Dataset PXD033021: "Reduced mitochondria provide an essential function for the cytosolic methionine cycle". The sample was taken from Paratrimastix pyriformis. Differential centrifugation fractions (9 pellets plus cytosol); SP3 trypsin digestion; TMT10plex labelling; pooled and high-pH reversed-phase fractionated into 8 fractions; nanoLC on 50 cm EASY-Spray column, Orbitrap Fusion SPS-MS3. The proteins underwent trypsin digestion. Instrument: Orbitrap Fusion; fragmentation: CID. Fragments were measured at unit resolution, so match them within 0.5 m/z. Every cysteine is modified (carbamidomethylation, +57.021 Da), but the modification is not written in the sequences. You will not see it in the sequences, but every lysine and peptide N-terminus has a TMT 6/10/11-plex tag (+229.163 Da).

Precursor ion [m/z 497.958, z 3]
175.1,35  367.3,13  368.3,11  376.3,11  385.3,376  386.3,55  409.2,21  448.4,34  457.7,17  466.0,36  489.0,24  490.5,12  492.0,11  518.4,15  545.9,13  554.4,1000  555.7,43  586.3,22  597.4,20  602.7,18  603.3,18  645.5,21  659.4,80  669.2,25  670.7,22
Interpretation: LRPGQNPDPIR
Certainty: 90%
PTMs: only the fixed ones
Backbone bonds with an ion: 3 of 10
Protein match: Nucleolar protein 10 (PAPYR_9278, A0ABQ8UDI8)
Residues: 840-850
Measured neutral mass: 1490.852 Da
Identified fragments: 175.1 [y1]; 385.3 [y3]; 386.3 [y3 isotope]; 448.4 [b6^2]; 554.4 [b8^2]; 659.4 [b10^2]